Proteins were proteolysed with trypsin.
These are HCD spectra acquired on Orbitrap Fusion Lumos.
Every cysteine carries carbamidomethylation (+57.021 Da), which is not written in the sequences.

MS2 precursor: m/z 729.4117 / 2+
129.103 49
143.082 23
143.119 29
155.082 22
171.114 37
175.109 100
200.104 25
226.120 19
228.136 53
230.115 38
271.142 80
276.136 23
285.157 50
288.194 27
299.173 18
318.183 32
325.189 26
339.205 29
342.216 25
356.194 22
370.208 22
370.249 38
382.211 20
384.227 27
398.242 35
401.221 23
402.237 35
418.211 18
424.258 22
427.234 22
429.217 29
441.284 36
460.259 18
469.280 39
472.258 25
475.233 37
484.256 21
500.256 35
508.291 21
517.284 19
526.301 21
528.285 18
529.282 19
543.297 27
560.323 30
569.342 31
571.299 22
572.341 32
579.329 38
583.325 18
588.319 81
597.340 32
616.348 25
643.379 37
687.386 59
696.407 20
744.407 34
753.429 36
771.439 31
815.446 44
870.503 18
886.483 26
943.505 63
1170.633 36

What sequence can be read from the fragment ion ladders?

Neutral mass 1456.809 Da (precursor m/z 729.4117, 2+).

y ladder from the C-terminus, baseline water + proton = 19.018:
y? 175.109: +156.091 = possibly R, or G + V
y? 288.194: +113.085 = L/I
y? 402.237: +114.043 = a mass that would fit N, or G + G
y? 572.341: +170.104 = possibly A + V, or G + L/I
y? 643.379: +71.038 = A
y? 771.439: +128.060 = possibly Q, or A + G
y? 870.503: +99.064 = V
Mass difference, last y ion to MH+: 587.31 = an unresolved gap

b series, read from the N-terminus, beginning at a proton (1.007):
b2 143.082: +142.075 = a mass that would fit A + A
b3 271.142: +128.060 = Q
b4 418.211: +147.069 = F
b5 475.233: +57.022 = G
b6 588.319: +113.086 = L/I
b7 687.386: +99.067 = V
b8 744.407: +57.021 = G
b9 815.446: +71.039 = A
b10 886.483: +71.037 = A
b11 943.505: +57.022 = G
b? 1170.633: +227.128 = possibly A + R, or L/I + N, or Q + V
What is left from the last b ion to MH+ less water: 269.17 = possibly L/I + R

b 943.505 plus y 402.237 differs from the neutral mass plus two protons by 113.08 = L/I

Reading, N- to C-terminus: [142.075 Da]QFGLVGAAGL[114.043 Da]L[156.091 Da] (unresolved stretches are given as masses). Mass does not tell L from I, so L stands for either.

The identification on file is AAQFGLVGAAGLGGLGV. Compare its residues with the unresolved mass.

Gap 142.075 -> AA (142.074)
Gap 114.043 -> GG (114.043)
Gap 156.091 -> GV (156.090)
Peptide mass: 1456.804 Da (calculated).

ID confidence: 99%
Fragment ions: 175.109 = y2, 288.194 = y3, 402.237 = y5, 572.341 = y7, 643.379 = y8, 771.439 = y10, 870.503 = y11, 143.082 = b2, 271.142 = b3, 418.211 = b4, 475.233 = b5, 588.319 = b6, 687.386 = b7, 744.407 = b8, 815.446 = b9, 886.483 = b10, 943.505 = b11, 1170.633 = b14, 560.323 = a6, 200.104 = internal GAA, 228.136 = internal VGA, 285.157 = internal GLGG, 299.173 = internal VGAA, 318.183 = internal FGL